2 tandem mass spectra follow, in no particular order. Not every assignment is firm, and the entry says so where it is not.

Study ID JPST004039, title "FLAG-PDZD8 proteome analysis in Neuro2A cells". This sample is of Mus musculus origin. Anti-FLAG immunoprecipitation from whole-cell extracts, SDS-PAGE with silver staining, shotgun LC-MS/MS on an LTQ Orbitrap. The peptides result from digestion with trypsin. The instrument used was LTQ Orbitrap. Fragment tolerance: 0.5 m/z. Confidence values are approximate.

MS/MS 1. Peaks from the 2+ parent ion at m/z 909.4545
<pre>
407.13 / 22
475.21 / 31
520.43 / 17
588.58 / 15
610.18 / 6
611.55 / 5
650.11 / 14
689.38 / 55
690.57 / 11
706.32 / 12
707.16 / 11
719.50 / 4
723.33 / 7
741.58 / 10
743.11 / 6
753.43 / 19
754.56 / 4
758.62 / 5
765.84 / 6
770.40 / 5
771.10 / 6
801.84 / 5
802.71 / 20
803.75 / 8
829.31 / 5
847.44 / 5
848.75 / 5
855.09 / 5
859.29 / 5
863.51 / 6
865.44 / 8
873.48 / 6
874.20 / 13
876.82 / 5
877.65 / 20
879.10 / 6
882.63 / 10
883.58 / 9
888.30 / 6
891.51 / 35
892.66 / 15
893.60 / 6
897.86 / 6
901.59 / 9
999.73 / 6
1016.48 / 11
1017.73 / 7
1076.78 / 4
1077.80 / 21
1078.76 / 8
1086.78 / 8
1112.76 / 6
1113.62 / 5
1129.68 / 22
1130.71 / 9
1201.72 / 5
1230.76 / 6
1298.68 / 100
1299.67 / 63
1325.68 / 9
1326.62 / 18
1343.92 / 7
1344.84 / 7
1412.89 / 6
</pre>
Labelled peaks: 1298.68: y12; 1299.67: y12 M+1; 689.38: y6; 475.21: y4; 407.13: b3; 1129.68: b10; 802.71: y7; 1326.62: b12-NH3; 520.43: b4; 588.58: y5; 650.11: y12(2+); 706.32: y13(2+); 1016.48: b9; 690.57: y6 M+1; 901.59: y8; 1130.71: b10 M+1; 1325.68: b12-H2O; 1086.78: y10; 803.75: y7 M+1; 1343.92: b12; 1230.76: b11; 1201.72: y11
Best hit: (cam)-GYELPDGQVITIGNER (medium, 70%)

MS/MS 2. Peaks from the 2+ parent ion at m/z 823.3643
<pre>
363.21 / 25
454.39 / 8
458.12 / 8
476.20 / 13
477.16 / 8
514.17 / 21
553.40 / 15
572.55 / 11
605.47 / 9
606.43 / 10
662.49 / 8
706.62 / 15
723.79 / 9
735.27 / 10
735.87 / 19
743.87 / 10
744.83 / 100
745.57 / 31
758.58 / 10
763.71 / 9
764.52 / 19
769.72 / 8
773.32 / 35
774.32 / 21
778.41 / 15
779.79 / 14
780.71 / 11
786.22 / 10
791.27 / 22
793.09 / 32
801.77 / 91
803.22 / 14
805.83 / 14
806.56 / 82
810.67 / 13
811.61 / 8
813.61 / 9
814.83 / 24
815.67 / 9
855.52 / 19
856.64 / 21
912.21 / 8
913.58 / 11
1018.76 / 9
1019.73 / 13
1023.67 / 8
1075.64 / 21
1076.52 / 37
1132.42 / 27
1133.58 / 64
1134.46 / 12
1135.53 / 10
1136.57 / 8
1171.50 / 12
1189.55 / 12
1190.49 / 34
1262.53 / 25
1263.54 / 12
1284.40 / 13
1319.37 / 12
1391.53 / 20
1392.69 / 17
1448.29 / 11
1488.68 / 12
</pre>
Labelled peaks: 744.83: y13(2+); 773.32: b7-H2O; 1132.42: y10; 363.21: y3; 791.27: b7; 514.17: b4; 1075.64: y9; 774.32: b7-H2O M+1; 855.52: y7; 476.20: y4; 605.47: y5; 1023.67: b9-H2O
Best hit: (cam)-TPEEGGYSYEISEK (fairly high, 85%)
Formula: C71H104N16O29 | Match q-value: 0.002